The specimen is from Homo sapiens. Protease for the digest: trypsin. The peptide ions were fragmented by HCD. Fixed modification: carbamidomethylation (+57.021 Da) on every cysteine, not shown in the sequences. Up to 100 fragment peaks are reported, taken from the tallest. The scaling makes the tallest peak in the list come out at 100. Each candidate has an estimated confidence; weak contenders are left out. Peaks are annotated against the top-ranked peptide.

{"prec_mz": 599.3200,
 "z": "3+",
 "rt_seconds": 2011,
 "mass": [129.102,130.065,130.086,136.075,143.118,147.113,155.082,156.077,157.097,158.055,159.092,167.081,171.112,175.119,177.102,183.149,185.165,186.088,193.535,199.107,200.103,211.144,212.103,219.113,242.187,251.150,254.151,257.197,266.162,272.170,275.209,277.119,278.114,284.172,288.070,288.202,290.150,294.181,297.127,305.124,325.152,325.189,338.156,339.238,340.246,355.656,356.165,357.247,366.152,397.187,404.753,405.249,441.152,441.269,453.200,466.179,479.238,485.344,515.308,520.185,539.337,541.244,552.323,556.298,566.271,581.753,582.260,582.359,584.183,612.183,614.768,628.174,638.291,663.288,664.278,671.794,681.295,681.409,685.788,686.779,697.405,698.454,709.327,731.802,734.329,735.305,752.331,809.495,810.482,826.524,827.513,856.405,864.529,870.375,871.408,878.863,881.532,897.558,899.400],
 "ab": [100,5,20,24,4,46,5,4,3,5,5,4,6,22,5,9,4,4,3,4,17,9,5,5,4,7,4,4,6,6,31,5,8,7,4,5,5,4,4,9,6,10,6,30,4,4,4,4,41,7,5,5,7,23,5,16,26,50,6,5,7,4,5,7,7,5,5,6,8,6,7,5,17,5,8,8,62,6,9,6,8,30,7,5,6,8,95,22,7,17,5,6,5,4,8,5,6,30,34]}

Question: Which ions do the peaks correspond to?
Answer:
147.11,y1
275.21,y2
485.34,y4
698.45,y6
826.52,y7
897.56,y8
366.15,b3
479.24,b4
566.27,b5
681.30,b6
752.33,b7
899.40,b8
129.10,y1-H2O
130.09,y1-NH3
257.20,y2-H2O
582.36,y5-NH3
809.50,y7-NH3
405.25,y7-NH3^2
663.29,b6-H2O
664.28,b6-NH3
734.33,b7-H2O
735.31,b7-NH3
541.24,b10-NH3^2
338.16,a3
871.41,a8
183.15,int(PL-CO)
200.10,int(AQ)
211.14,int(PL)
212.10,int(NP)
219.11,int(AF)
242.19,int(LK)
251.15,int(HL)
290.15,int(AFA)
325.19,int(NPL)
339.24,int(PLK)

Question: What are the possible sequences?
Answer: (+43.01)-GQHLSDAFAQVNPLKK
Certainty: very high

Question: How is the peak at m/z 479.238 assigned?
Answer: Ion b4 is the peak at m/z 479.238: the first 4 residues (GQHL), charge 1+.